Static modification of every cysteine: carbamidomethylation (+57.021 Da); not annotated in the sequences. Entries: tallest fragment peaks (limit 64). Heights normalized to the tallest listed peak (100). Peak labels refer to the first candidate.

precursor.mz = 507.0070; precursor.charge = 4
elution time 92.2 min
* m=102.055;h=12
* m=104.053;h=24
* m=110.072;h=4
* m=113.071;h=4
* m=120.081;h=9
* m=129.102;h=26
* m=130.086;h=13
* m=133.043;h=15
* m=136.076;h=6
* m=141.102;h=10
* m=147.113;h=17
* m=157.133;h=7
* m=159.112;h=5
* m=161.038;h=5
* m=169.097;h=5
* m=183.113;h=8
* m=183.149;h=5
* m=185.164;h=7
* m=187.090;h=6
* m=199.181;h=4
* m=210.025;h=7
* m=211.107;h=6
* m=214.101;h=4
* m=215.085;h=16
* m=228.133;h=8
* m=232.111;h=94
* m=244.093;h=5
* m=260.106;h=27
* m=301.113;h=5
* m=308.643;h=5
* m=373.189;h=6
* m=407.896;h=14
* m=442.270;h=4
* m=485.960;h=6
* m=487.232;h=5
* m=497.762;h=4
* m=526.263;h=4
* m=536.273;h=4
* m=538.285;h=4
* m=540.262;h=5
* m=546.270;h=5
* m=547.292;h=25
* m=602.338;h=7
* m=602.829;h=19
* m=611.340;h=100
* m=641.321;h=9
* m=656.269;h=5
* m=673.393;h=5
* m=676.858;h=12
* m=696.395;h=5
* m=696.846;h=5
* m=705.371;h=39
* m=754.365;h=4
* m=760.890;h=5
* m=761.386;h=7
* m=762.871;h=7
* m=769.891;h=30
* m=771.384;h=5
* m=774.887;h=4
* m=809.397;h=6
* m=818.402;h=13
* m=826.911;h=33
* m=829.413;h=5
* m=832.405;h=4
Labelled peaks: 611.340 = y_9^2+, 232.111 = a_2, 705.371 = y_11^2+, 826.911 = y_13^2+, 769.891 = y_12^2+, 260.106 = b_2, 129.102 = y_1-H2O, 104.053 = imm M, 602.829 = y_9-NH3^2+, 147.113 = y_1, 133.043 = a_1, 407.896 = y_9^3+, 130.086 = y_1-NH3, 818.402 = y_13-NH3^2+, 102.055 = imm E, 676.858 = y_10^2+, 228.133 = LN internal, 602.338 = y_9-H2O^2+, 761.386 = y_12-NH3^2+, 136.076 = imm Y, 373.189 = b_3, 211.107 = y_3-H2O^2+, 301.113 = NEG internal, 487.232 = b_4, 546.270 = RPYE internal, 244.093 = NE internal, 760.890 = y_12-H2O^2+, 656.269 = b_6-NH3, 497.762 = y_7-NH3^2+, 536.273 = y_4
Potential peptides:
1. CVLNEGMPIYRRPYEK	99%
Chemical formula: C89H141N25O25S2; Calculated monoisotopic mass: 2023.9972 Da; Explained intensity: 72%; Cleavages seen: 8 of 15; Protein: DnaJ homolog subfamily A member 1 (DNAJA1, P31689); Residues: 302-317; Precursor neutral mass: 2023.999 Da; Order not fixed by the main ion series: C1-V2, P8-R12, P13-E15

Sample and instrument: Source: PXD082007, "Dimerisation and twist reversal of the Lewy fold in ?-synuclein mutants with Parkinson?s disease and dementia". organism=Homo sapiens. Sample details: material: brain; extract: sarkosyl-insoluble fraction; clinical group: Parkinson's disease; method: label-free LC-MS/MS, Q Exactive Plus. The peptides result from digestion with trypsin. Precursor fragmentation: HCD.